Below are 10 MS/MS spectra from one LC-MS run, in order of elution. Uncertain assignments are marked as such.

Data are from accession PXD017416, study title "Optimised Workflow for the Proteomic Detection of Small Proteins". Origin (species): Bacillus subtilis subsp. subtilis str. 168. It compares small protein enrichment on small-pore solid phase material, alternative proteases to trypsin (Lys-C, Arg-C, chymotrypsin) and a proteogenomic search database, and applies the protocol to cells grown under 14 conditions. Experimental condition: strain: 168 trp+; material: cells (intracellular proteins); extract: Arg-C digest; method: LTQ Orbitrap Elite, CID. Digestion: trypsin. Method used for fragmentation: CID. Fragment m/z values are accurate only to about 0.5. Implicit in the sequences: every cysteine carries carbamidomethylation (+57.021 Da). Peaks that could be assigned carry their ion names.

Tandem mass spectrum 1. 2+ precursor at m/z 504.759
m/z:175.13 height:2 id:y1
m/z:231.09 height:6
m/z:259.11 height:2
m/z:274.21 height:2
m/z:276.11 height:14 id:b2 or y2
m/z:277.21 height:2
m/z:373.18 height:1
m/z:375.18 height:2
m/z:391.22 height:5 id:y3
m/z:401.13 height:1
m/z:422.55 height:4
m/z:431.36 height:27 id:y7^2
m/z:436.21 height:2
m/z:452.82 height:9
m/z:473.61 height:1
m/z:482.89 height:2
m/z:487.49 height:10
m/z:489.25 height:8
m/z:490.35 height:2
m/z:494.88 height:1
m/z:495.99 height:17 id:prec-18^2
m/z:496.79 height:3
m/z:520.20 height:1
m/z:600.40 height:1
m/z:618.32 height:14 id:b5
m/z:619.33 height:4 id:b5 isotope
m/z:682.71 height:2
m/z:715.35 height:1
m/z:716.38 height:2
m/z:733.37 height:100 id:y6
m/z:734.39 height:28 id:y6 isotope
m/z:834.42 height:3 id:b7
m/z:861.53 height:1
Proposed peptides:
#1 FQQTIDTR | moderate

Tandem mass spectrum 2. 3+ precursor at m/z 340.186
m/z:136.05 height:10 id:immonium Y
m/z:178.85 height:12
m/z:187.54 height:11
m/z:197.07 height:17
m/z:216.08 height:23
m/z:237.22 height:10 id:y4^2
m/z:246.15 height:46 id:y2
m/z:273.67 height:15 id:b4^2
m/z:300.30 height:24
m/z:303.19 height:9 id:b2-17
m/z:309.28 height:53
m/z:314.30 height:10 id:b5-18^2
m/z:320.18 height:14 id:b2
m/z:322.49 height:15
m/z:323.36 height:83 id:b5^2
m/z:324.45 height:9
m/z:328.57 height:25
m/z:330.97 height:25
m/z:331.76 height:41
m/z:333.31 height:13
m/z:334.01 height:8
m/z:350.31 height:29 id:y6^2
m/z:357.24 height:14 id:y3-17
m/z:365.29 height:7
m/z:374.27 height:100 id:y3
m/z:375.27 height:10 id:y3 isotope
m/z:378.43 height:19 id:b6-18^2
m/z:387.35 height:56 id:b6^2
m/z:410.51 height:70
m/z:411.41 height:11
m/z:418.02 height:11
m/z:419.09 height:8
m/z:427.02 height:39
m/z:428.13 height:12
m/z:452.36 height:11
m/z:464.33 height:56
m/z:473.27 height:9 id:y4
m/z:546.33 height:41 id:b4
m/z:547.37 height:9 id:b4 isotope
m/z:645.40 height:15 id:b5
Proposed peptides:
#1 YRPEVQAR | high
Elemental formula: C44H71N15O13
Species: Bacillus subtilis
Order not fixed by the main ion series: Y1-R2, P3-E4, A7-R8

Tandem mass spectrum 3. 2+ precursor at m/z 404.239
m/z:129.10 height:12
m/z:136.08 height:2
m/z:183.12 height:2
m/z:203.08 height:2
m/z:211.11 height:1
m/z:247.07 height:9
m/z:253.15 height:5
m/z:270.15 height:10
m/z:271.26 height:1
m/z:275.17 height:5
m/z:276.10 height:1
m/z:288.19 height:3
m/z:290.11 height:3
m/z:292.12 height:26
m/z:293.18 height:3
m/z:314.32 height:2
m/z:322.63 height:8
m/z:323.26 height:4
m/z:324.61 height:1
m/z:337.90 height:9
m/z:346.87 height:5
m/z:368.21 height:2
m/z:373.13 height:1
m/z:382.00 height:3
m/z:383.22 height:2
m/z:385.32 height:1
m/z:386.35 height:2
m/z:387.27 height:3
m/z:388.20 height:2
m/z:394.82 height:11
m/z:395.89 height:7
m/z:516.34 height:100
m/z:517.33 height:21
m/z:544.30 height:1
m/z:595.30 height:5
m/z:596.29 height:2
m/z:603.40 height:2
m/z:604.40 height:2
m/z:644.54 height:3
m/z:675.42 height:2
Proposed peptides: none found

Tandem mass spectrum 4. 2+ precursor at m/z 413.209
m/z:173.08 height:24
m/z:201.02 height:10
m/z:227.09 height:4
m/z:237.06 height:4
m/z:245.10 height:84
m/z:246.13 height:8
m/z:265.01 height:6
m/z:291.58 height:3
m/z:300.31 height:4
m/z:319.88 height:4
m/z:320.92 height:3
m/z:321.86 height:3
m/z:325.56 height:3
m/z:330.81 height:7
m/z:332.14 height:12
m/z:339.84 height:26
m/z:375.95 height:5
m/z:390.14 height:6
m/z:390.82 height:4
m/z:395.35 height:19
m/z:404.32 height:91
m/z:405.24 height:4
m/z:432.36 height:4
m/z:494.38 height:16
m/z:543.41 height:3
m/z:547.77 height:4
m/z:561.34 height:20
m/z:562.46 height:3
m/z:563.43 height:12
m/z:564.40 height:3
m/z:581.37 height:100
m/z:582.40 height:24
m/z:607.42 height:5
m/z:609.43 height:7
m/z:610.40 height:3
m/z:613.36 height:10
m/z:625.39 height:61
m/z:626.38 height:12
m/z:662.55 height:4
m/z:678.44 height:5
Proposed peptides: no confident match

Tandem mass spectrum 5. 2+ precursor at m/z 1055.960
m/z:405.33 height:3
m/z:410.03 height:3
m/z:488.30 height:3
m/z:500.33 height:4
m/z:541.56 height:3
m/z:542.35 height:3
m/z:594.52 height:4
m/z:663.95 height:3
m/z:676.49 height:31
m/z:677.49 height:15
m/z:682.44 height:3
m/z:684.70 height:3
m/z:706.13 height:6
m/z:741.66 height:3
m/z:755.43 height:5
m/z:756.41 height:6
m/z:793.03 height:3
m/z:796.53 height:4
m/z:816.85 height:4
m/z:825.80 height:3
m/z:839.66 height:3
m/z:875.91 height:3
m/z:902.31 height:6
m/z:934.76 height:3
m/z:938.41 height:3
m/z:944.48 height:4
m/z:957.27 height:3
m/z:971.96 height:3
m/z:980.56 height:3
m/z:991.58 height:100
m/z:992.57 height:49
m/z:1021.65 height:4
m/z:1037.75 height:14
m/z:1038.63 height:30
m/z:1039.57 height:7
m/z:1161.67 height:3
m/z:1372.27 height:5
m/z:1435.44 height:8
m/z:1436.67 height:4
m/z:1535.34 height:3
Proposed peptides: unidentified

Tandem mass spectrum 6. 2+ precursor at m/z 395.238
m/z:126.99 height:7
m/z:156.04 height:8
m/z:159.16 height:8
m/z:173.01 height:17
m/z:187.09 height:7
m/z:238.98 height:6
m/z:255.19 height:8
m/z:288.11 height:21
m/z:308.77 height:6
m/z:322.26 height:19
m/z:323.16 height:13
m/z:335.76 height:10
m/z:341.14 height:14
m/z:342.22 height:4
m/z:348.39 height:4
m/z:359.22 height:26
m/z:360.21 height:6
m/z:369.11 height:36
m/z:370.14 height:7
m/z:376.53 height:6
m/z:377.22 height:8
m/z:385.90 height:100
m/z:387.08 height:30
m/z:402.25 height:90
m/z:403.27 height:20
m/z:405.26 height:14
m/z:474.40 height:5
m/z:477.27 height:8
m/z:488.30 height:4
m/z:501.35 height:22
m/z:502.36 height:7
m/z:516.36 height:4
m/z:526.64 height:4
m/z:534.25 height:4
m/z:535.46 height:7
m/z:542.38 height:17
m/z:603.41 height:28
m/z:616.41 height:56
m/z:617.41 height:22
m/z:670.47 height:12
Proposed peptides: none found

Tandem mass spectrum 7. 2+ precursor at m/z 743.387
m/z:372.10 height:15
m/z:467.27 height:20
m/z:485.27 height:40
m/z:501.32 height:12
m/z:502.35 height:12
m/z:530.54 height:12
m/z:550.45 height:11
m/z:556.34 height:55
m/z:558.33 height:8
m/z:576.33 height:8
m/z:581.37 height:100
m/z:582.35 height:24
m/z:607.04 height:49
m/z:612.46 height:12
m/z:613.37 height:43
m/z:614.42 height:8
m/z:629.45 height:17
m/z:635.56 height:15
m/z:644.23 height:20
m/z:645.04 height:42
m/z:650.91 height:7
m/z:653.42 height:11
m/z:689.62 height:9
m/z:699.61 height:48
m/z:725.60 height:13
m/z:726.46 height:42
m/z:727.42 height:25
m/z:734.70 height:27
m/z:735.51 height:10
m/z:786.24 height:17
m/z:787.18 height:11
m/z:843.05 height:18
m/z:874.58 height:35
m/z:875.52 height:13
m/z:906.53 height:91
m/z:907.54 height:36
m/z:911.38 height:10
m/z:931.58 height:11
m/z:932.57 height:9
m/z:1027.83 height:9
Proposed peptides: unidentified

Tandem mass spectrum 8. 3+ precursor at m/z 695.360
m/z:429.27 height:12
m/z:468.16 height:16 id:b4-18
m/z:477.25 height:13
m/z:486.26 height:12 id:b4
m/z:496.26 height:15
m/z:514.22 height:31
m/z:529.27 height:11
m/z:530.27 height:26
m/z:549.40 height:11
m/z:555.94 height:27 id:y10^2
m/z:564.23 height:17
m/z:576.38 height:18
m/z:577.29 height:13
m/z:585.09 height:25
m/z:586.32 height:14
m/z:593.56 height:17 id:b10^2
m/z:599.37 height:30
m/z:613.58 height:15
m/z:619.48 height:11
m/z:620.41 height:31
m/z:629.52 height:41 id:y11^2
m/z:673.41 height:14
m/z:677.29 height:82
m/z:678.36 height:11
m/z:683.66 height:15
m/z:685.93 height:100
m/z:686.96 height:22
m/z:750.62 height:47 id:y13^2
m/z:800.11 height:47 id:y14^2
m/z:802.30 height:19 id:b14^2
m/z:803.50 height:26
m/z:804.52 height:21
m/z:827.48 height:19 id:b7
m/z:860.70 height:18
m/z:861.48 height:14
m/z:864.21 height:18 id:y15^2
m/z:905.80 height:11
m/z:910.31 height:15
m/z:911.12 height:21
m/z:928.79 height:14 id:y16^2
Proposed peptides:
#1 DIEKVIEFPNSSKDIHGR | high
Elemental formula: C91H146N26O30
Species: Bacillus subtilis
Order not fixed by the main ion series: D1-I2, I6-E7, P9-N10, S11-D14, I15-R18

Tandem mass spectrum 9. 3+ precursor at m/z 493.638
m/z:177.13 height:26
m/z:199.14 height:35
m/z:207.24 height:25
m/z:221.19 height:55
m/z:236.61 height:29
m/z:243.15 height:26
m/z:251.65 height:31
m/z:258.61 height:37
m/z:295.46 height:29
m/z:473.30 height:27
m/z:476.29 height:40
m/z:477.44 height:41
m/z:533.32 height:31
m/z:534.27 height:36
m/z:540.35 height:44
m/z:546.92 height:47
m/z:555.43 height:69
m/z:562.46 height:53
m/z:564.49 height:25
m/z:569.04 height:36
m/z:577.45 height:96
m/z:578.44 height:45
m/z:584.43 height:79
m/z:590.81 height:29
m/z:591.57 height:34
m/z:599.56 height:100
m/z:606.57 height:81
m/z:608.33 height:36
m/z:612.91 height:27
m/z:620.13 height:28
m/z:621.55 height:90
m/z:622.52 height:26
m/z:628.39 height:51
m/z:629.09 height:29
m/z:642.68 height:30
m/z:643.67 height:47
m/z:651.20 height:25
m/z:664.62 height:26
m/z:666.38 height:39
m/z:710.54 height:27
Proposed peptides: no confident match

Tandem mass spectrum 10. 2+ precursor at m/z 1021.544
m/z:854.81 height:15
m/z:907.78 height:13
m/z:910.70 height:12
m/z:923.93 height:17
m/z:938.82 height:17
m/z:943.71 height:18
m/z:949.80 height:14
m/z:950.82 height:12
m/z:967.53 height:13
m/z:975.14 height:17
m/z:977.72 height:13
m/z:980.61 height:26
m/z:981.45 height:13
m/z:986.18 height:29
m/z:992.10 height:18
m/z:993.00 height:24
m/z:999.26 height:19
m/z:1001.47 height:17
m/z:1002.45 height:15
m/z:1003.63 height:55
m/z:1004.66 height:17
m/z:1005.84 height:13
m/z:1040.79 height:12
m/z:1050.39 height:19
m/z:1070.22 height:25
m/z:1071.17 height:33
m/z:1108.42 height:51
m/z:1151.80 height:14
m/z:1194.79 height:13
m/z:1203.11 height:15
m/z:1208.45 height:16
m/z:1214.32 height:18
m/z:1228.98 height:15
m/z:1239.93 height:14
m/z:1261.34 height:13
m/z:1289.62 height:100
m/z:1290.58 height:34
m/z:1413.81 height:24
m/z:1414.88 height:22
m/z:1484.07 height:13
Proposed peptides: unassigned